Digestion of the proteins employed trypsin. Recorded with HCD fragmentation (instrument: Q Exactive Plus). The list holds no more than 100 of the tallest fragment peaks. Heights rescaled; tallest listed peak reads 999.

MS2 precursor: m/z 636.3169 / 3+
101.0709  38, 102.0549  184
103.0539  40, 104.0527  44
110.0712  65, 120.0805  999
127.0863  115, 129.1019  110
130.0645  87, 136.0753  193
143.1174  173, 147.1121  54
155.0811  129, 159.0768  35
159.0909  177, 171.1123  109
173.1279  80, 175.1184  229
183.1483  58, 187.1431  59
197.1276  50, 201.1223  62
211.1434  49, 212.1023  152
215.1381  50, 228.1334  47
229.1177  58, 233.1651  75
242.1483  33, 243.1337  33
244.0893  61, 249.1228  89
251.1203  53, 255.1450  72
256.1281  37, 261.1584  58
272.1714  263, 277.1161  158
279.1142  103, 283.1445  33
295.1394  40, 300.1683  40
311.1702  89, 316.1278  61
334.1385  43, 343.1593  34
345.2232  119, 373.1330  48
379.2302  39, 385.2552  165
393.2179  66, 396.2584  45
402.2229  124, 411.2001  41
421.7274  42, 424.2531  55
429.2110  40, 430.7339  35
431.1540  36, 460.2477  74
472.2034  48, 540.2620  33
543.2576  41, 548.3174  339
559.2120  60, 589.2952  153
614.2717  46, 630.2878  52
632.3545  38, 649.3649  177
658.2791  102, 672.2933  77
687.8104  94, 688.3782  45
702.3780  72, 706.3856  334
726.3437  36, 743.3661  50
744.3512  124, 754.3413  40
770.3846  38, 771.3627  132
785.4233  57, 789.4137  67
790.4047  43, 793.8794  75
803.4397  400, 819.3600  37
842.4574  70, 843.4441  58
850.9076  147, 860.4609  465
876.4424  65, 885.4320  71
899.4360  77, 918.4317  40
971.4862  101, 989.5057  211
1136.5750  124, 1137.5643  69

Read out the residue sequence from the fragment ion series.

A precursor at m/z 636.3169 with charge 3+ means a neutral mass of 1905.929 Da.

y series, C-terminal end first, starting from the mass of water plus a proton (19.018):
y1 175.1184: +156.1006 = R
y2 272.1714: +97.0530 = P
y3 385.2552: +113.0838 = L/I
y4 548.3174: +163.0622 = Y
y5 649.3649: +101.0475 = T
y6 706.3856: +57.0207 = G
y7 803.4397: +97.0541 = P
y8 860.4609: +57.0212 = G
y9 989.5057: +129.0448 = E
y10 1136.5750: +147.0693 = F
From the final y ion to the whole peptide (MH+): 770.36 = a stretch of undetermined residues

With a proton (1.007) as the starting point, the b ladder from the N-terminus reads:
b2 171.1123: +170.1050 = possibly A + V, or G + L/I
b3 228.1334: +57.0211 = G
b4 343.1593: +115.0259 = D
b5 472.2034: +129.0441 = E
b6 658.2791: +186.0757 = W
b7 771.3627: +113.0836 = L/I
b8 918.4317: +147.0690 = F

Partial sequence: [170.1050]GDEWLFEGPGTYLPR. I and L are not distinguished.

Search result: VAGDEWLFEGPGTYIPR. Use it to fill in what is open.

170.1050 = VA (calculated 170.106)
The whole peptide comes to 1905.926 Da, against 1905.929 measured.

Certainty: very high
Peak identities: y1 175.12, y2 272.17, y3 385.26, y4 548.32, y5 649.36, y6 706.39, y7 803.44, y7(2+) 402.22, y8 860.46, y8(2+) 430.73, y9 989.51, y10 1136.58, b2 171.11, b3 228.13, b4 343.16, b5 472.20, b6 658.28, b7 771.36, b8 918.43, y2-NH3 255.15, y6-H2O 688.38, y7-H2O 785.42, y7-H2O(2+) 393.22, y8-H2O 842.46, y8-H2O(2+) 421.73, y9-H2O 971.49, a2 143.12, a6 630.29, a7 743.37, int GP-CO 127.09, int GP 155.08, int GT 159.08, int IP-CO 183.15, int IP 211.14, int GPG 212.10, int LF-CO 233.17, int FE-CO 249.12, int PGT 256.13, int LF 261.16, int FE 277.12, int WL 300.17, int EW 316.13, int FEG 334.14, int AGDE 373.13, int EWL-H2O 411.20, int EWL 429.21, int DEW 431.15, immonium E 102.05, immonium F 120.08, immonium Y 136.08, immonium W 159.09